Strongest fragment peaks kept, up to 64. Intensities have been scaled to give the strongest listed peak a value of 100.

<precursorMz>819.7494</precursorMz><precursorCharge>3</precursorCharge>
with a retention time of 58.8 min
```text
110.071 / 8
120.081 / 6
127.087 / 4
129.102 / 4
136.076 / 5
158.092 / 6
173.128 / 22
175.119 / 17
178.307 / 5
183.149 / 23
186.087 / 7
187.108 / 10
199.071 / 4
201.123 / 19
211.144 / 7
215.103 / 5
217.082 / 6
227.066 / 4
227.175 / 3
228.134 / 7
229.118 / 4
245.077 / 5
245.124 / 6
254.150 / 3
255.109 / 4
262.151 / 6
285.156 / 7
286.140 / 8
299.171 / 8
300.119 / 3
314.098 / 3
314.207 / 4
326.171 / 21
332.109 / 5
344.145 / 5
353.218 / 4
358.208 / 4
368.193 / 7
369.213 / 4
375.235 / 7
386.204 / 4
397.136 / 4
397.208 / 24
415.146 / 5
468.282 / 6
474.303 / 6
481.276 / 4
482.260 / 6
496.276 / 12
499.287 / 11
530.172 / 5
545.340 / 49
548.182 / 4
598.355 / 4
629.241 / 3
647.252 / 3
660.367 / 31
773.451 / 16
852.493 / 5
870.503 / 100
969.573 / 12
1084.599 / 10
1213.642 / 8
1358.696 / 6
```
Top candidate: SLINAVDDTTDVEDVPIDAVISR
Estimated probability: 0.99
Molecular formula: C104H173N27O41
Calculated monoisotopic mass: 2456.2282 Da
Error: -0.8 ppm
Bond coverage: 15 of 22
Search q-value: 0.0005
Observed mass: 2456.226 Da
Peptide ends: one end was not made by the enzyme
Order not shown by the fragments: S1-L2, N4-A5, D7-V12
Interpreted peaks: 158.09: y1-17, 173.13: a2, 175.12: y1, 183.15: internal PI-28, 186.09: internal NA, 187.11: internal VD-28, 199.07: internal DT-18, 201.12: b2, 211.14: internal PI, 215.10: internal VD, 217.08: internal DT, 227.07: internal ED-18, 227.18: internal LI, 228.13: internal IN, 229.12: internal VE, 245.08: internal ED, 245.12: y2-17, 262.15: y2, 285.16: internal NAV, 286.14: internal AVD, 299.17: internal INA, 314.10: internal DDT-18, 314.21: b3, 326.17: internal PID, 332.11: internal DDT, 344.15: internal DVE, 358.21: y3-17, 375.24: y3, 397.21: internal PIDA, 474.30: y4, 481.28: b5-18, 482.26: b5-17, 496.28: internal PIDAV, 499.29: b5, 545.34: y5, 598.36: b6, 660.37: y6, 773.45: y7, 852.49: y8-18, 870.50: y8, 969.57: y9, 1084.60: y10, 1213.64: y11

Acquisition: Organism of origin: Scylla paramamosain. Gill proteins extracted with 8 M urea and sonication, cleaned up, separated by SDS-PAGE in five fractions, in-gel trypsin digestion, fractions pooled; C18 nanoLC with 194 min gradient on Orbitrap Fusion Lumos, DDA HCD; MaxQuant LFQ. Proteins were cut into peptides with trypsin. Acquired on Orbitrap Fusion Lumos with HCD.